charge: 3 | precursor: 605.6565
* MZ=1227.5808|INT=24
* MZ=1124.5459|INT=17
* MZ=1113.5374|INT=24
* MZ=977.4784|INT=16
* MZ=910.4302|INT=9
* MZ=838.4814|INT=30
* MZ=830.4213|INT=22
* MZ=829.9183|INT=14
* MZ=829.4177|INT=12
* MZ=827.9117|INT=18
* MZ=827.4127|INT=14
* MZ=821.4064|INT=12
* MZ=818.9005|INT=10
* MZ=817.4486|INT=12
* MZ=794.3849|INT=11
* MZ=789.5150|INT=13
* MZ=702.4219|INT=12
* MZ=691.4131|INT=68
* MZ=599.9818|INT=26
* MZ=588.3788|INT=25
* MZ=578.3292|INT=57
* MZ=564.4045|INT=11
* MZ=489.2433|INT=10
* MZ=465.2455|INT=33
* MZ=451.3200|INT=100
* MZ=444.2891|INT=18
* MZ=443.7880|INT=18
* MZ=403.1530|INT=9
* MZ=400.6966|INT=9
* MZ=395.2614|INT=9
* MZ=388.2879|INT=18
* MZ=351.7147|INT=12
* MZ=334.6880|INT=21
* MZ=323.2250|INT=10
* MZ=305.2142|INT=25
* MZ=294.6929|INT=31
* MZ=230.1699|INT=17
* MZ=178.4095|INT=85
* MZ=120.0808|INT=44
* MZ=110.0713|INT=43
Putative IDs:
1) (+304.21)-C(+57.02)LLFC(+57.02)DNHK(+304.21) | very strong
PTMs: a TMTpro tag on the N-terminus, carbamidomethylation on C1, carbamidomethylation on C5 and a TMTpro tag on K9 | Chemical formula: C67[13C]14H129N17[15N]4O21S2 | Calculated mass: 1813.9464 Da | Precursor mass error: +0.7 ppm | Explained intensity: 63% | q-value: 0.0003 | Source protein: Enhancer of mRNA-decapping protein 4 (EDC4, Q6P2E9) | Taxon: Homo sapiens | Observed mass: 1813.948 Da | Specificity: one end was not made by the enzyme
Marked peaks: 451.3200 [y1]; 588.3788 [y2]; 294.6929 [y2++]; 702.4219 [y3]; 351.7147 [y3++]; 817.4486 [y4]; 977.4784 [y5]; 489.2433 [y5++]; 1124.5459 [y6]; 465.2455 [b1]; 578.3292 [b2]; 691.4131 [b3]; 838.4814 [b4]; 1113.5374 [b6]; 1227.5808 [b7]; 599.9818 [precursor-NH3+++]; 110.0713 [imm(H)]; 120.0808 [imm(F)]; 305.2142 [tag ion]

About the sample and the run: Sampled organism(s): Homo sapiens. The sample: strain: HCT116; material: cell lysate; extract: soluble fraction after 48-58 °C heat gradient; multiplexed treatments: water control, O-acetyl-ADP-ribose, ADP-ribose, nicotinamide, NAD, AMP (1 mM each). The digest was prepared with trypsin. Data were collected with HCD fragmentation on Orbitrap Fusion Lumos.